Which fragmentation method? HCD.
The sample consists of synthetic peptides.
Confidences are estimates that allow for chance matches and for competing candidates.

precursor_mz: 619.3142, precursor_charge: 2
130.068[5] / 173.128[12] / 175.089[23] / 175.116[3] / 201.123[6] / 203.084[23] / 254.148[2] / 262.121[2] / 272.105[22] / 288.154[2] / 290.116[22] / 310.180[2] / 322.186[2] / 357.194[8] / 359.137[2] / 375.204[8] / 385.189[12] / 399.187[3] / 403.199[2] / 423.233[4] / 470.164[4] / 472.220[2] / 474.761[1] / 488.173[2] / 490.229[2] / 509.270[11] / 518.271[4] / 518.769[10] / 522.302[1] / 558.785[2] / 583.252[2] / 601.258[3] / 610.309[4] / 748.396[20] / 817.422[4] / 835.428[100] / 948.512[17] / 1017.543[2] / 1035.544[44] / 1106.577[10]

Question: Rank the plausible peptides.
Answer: MASISEPVTFR - secure

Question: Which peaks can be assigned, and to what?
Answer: int(SI-28) at 173.13, a2 at 175.09, y1 at 175.12, int(SI) at 201.12, b2 at 203.08, a3 at 262.12, b3-18 at 272.11, int(SIS) at 288.15, b3 at 290.12, y5^2 at 310.18, y2 at 322.19, a4 at 375.20, b4-18 at 385.19, b4 at 403.20, y3 at 423.23, b5-18 at 472.22, y8^2 at 474.76, b5 at 490.23, y9-18^2 at 509.27, y9^2 at 518.27, y4 at 522.30, b6-18 at 601.26, parent-18^2 at 610.31, y6 at 748.40, y7-18 at 817.42, y7 at 835.43, y8 at 948.51, y9 at 1035.54, y10 at 1106.58

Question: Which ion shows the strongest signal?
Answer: That's y7 at m/z 835.428, in other words the last 7 residues (SEPVTFR), charge 1+.